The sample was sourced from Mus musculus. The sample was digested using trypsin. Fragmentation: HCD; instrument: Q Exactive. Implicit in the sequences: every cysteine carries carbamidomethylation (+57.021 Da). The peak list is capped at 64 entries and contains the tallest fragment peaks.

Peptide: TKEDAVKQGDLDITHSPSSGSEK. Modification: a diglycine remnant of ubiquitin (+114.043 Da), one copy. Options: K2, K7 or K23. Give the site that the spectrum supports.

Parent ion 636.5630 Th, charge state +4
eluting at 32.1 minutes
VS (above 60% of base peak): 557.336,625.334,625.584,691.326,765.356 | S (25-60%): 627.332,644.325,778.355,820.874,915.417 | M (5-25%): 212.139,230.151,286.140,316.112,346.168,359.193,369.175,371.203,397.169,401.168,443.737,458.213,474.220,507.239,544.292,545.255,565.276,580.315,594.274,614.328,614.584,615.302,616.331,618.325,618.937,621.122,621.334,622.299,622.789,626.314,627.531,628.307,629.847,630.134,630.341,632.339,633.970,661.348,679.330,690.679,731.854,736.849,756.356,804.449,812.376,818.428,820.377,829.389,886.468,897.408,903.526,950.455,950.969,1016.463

What is seen for b5 at 545.255, y17^3 at 633.970 and b6 at 644.325 fits K7 and does not fit K2. It is K7, and not K23, that fits y7 at 691.326, y15^2 at 765.356 and y8 at 778.355. The site is K7, and the peptide is written TKEDAVK(gg)QGDLDITHSPSSGSEK.

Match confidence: confident, 99%
Peak annotations: 507.239 [y5] | 594.274 [y6] | 691.326 [y7] | 346.168 [y7^2] | 778.355 [y8] | 915.417 [y9] | 458.213 [y9^2] | 1016.463 [y10] | 565.276 [y11^2] | 622.789 [y12^2] | 679.330 [y13^2] | 736.849 [y14^2] | 765.356 [y15^2] | 829.389 [y16^2] | 950.455 [y17^2] | 633.970 [y17^3] | 690.679 [y19^3] | 230.151 [b2] | 359.193 [b3] | 474.220 [b4] | 545.255 [b5] | 644.325 [b6] | 886.468 [b7] | 443.737 [b7^2] | 897.408 [y9-H2O] | 756.356 [y15-H2O^2] | 820.377 [y16-H2O^2] | 820.874 [y16-NH3^2] | 212.139 [b2-H2O] | 626.314 [b6-H2O] | 616.331 [a6] | 286.140 [internal DAV] | 316.112 [internal EDA] | 371.203 [internal K(gg)Q] | 401.168 [internal GDLD]